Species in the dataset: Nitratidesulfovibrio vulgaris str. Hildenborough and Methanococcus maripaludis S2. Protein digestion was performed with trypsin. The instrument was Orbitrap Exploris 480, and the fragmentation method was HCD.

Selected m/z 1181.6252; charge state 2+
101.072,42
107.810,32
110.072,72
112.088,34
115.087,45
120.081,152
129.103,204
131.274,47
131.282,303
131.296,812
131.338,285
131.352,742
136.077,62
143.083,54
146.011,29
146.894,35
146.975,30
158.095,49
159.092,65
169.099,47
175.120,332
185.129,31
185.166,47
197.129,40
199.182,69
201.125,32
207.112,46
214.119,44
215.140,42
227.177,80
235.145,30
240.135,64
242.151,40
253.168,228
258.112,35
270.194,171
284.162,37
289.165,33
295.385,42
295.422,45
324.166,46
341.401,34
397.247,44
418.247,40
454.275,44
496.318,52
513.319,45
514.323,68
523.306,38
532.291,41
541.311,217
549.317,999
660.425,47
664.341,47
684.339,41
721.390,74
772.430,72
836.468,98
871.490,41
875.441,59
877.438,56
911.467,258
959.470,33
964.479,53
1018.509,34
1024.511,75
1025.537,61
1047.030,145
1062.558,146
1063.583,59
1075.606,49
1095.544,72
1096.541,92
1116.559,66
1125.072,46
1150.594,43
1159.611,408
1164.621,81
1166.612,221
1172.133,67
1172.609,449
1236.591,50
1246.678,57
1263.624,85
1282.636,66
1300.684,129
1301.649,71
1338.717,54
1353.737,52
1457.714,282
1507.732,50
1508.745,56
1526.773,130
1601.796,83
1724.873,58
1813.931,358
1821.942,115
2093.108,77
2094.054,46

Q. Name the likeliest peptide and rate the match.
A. LRPSSPPTPEIAASFFDNLFR
Probability correct: 99%

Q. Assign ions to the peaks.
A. 112.088 -> immonium R-NH3, 115.087 -> AA-CO internal, 120.081 -> immonium F, 143.083 -> AA internal, 158.095 -> y1-NH3, 175.120 -> y1, 185.129 -> IA internal, 253.168 -> b2-NH3, 270.194 -> b2, 418.247 -> y3-NH3, 454.275 -> b4, 513.319 -> a5, 523.306 -> b5-H2O, 532.291 -> y4-NH3, 541.311 -> b5, 549.317 -> y4, 664.341 -> y5, 836.468 -> b8, 911.467 -> y16++, 964.479 -> b18++, 1047.030 -> y19++, 1062.558 -> b10, 1116.559 -> y9, 1125.072 -> y20++, 1172.609 -> p-H2O++, 1246.678 -> b12, 1282.636 -> y11-H2O, 1300.684 -> y11, 1508.745 -> y13-H2O, 1526.773 -> y13, 1724.873 -> y15, 1813.931 -> b17, 1821.942 -> y16

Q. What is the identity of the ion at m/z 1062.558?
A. What appears at m/z 1062.558 is b10, namely the first 10 residues (LRPSSPPTPE), charge 1+.

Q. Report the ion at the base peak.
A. The peak at m/z 549.317 belongs to y4, i.e. the last 4 residues (NLFR), charge 1+.

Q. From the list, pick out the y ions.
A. y1, y4, y5, y9, y11, y13, y15, y16, y19 and y20.

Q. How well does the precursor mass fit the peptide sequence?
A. That is an error of +10.2 ppm, since the calculated m/z is 1181.6131.